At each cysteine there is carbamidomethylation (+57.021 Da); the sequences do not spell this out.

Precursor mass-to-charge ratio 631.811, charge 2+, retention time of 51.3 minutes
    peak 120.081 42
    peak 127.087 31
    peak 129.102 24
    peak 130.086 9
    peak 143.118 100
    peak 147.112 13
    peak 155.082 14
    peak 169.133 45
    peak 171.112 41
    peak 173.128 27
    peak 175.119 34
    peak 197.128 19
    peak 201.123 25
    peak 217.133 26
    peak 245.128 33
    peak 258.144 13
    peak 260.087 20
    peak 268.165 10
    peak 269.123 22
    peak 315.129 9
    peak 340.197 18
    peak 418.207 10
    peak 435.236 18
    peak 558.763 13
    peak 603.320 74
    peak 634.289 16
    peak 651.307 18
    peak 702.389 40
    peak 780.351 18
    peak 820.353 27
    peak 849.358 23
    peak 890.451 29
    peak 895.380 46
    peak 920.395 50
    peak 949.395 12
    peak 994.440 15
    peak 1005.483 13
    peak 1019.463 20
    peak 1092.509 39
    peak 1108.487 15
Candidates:
1. AVSDGMVGQTAAR (secure, 99%)
Mods: none
Intensity explained: 38%
Bond coverage: 6 of 12
Matched peaks: [(143.118, "a2"), (171.112, "b2"), (175.119, "y1"), (258.144, "b3"), (260.087, "int(SDG)"), (603.320, "y6"), (702.389, "y7"), (890.451, "y9"), (1005.483, "y10"), (1092.509, "y11")]
Looks chimeric with: GPNVDESEPYR [z=2] - b2 155.082, b3 269.123, y3 435.236, y5 651.307, y6 780.351, y7 895.380, y8 994.440, y9 1108.487

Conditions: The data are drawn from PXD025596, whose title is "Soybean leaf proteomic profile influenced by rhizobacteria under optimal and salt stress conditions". Sample source (organism): Glycine max. Recorded for this sample: material: leaf; setting: growth chamber, vermiculite; time: 28 days after planting. Digestion enzyme: trypsin. The spectra were recorded on Q Exactive HF.